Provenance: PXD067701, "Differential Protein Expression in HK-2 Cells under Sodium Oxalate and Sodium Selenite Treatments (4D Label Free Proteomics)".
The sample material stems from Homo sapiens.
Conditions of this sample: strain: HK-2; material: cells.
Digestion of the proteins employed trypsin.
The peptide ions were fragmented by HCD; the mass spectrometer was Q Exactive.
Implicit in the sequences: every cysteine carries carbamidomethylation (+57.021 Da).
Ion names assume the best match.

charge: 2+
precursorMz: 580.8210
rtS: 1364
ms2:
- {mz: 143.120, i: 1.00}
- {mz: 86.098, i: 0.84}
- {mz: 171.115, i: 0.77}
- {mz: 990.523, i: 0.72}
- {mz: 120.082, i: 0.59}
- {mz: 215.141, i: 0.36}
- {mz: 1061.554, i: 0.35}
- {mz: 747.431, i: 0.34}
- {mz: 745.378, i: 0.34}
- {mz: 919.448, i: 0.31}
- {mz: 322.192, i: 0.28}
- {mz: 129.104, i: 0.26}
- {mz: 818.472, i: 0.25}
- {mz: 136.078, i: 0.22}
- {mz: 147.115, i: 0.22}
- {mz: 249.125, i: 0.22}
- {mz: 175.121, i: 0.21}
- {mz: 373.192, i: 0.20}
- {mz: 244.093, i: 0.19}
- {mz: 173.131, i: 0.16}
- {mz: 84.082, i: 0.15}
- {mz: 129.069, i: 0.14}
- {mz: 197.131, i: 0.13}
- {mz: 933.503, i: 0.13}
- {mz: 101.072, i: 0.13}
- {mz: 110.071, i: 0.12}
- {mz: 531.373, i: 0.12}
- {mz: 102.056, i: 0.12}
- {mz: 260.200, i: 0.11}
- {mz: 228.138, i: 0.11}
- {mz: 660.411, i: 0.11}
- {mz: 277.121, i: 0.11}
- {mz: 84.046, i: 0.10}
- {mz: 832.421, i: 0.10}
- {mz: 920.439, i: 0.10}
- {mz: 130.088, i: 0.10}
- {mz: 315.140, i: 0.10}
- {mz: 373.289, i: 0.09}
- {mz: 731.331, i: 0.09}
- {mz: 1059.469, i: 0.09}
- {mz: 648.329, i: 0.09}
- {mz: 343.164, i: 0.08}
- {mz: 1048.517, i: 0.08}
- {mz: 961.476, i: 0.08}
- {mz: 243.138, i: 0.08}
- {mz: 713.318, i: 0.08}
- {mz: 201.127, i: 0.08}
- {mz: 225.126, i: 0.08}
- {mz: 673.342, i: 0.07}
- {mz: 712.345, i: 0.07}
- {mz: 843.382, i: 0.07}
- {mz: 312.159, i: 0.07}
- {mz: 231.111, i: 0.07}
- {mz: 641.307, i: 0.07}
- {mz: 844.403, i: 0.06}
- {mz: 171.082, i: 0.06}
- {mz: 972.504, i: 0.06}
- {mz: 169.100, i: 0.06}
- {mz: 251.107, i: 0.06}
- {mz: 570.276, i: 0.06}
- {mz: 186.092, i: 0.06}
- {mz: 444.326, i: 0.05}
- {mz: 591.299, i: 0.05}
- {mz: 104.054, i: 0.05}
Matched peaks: imm. E-H2O (84.05) | imm. K-NH3 (84.08) | imm. L/I (86.10) | int. AG-CO (101.07) | imm. E (102.06) | int. AG (129.07) | y1-H2O (129.10) | y1-NH3 (130.09) | a2 (143.12) | y1 (147.12) | b2 (171.12) | b3 (228.14) | y2 (260.20) | y6-NH3^2+ (322.19) | b4 (343.16) | y3 (373.29) | y4 (444.33) | y6 (660.41) | y7 (747.43) | y8 (818.47) | y9 (933.50) | y10-H2O (972.50) | y10 (990.52) | y11 (1061.55)
Candidate: VAGDASESALLK (0.99)
PTMs: none
Elemental formula: C49H85N13O19
Bond coverage: 10 of 11
Observed mass: 1159.627 Da
Residues whose order the peaks leave open: E7-S8